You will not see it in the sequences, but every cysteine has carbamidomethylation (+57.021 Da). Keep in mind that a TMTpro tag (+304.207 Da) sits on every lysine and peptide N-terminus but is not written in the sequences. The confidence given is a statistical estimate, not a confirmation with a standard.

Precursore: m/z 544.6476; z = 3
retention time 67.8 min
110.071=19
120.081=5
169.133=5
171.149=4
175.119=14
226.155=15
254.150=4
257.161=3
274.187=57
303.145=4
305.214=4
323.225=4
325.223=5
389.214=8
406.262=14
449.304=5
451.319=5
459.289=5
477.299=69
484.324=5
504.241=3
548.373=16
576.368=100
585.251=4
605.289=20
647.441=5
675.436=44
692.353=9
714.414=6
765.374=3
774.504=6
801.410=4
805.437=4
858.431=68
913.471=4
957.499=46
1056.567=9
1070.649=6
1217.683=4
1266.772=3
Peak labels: 175.119 (y1 +R); 484.324 (y4 +PVI); 714.414 (y6 +TE); 692.353 (b5); 805.437 (b6 +L); 305.214 (tag ion)
First choice: GADSGLLTEPVIR
Conf.: fairly high
Mods: only the fixed ones | Theoretical neutral mass: 1630.9215 Da | Precursor mass error: -0.3 ppm | Explained intensity: 7% | Neutral mass: 1630.921 Da

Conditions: The biological material was derived from Rattus norvegicus. Experimental condition: material: hippocampus; time: aged (70 weeks old at start); tmt mix: ethanol gavage and water gavage rats; fraction: 22. Digestion enzyme: trypsin. Instrument for these spectra: Q Exactive HF.